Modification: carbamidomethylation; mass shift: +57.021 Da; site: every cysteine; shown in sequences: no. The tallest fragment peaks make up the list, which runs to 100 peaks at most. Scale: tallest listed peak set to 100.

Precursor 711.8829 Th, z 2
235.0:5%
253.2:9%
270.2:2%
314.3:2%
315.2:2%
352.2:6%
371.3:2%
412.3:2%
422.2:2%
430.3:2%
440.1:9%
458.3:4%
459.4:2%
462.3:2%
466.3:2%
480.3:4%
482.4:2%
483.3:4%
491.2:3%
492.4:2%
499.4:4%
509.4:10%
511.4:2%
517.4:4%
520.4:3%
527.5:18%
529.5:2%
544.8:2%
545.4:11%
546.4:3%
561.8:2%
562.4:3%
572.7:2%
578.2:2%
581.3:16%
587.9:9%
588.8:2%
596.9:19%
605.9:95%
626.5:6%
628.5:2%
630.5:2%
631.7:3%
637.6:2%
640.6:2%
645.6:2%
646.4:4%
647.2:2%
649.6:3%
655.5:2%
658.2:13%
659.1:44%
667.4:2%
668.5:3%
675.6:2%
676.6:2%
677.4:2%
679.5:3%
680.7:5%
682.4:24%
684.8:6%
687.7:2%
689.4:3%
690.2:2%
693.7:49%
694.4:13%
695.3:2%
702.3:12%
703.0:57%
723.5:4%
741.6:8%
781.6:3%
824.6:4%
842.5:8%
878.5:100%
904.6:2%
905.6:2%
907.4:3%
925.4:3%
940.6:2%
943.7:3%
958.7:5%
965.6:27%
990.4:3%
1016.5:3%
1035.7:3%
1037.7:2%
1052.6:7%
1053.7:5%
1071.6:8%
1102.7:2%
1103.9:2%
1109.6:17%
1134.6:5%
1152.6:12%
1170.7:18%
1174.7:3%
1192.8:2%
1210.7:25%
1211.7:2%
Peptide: IVTGSSPVTTQVPH
P(correct): 0.99
Not ruled out: -
Elemental formula: C62H103N17O21
Backbone bonds with an ion: 11 of 13
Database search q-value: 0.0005
From protein: 2-oxoisovalerate dehydrogenase subunit alpha (bfmBAA, P37940)
Taxon: Bacillus subtilis
Residues the ladder does not order: I1-V2, P13-H14
Fragment ions: 253.2: y2, 352.2: y3, 480.3: y4, 581.3: y5, 682.4: y6, 781.6: y7, 878.5: y8, 440.1: y8^2, 965.6: y9, 1052.6: y10, 1109.6: y11, 1210.7: y12, 605.9: y12^2, 371.3: b4, 458.3: b5, 545.4: b6, 842.5: b9, 943.7: b10, 1071.6: b11, 1170.7: b12, 462.3: y4-H2O, 596.9: y12-H2O^2, 723.5: b8-H2O, 1152.6: b12-H2O, 517.4: a6, 703.0: p-H2O^2, 546.4: b6 M+1, 1211.7: y12 M+1

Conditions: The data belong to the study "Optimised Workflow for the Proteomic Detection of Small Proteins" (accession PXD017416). The sample originates from Bacillus subtilis subsp. subtilis str. 168. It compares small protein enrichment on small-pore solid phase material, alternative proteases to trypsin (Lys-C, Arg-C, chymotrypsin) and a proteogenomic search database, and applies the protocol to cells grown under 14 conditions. Recorded for this sample: strain: 168 trp+; material: cells; extract: trypsin digest; method: LTQ Orbitrap Elite, CID. The peptides result from digestion with trypsin. Peptides were fragmented with CID. Fragment tolerance: 0.5 m/z.